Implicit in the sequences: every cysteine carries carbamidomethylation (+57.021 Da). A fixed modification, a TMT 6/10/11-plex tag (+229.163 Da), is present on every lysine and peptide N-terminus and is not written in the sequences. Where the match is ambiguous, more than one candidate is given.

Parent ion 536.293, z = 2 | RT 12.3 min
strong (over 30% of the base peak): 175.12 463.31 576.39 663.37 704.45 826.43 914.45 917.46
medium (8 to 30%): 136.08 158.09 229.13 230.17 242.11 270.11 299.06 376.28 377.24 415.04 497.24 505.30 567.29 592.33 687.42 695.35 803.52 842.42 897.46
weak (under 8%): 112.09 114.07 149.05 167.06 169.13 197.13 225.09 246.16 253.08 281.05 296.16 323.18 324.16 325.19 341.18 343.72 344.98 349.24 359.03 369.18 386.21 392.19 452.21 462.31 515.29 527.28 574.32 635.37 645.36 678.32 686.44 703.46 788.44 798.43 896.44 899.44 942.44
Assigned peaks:
175.12: y1 +R
246.16: y2 +A
567.29: y5 +SAY
695.35: y6 +Q
377.24: b1 +F
505.30: b2 +Q
592.33: b3 +S
663.37: b4 +A
826.43: b5 +Y
897.46: b6 +A
158.09: y1-NH3
229.13: y2-NH3
392.19: y3-NH3
678.32: y6-NH3
574.32: b3-H2O
645.36: b4-H2O
349.24: a1
635.37: a4
798.43: a5
527.28: p-H2O²⁺
112.09: imm. R-NH3
136.08: imm. Y
230.17: whole tag
Candidates:
* FQSAYAR, 99%
Theoretical neutral mass: 1070.5712 Da | Cleavages seen: 6 of 6 | Source protein: Citrate synthase (CHLRE_12g514750v5, A8JHC9) | Taxon: Chlamydomonas reinhardtii | Observed mass: 1070.571 Da | Residues the ladder does not order: none

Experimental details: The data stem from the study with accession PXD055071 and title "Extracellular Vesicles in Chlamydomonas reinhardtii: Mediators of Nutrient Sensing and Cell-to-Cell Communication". The specimen is from Chlamydomonas reinhardtii. Sample conditions: material: extracellular vesicles from culture medium. Cleaved with trypsin. Spectra were acquired by HCD fragmentation; the instrument was Orbitrap Fusion.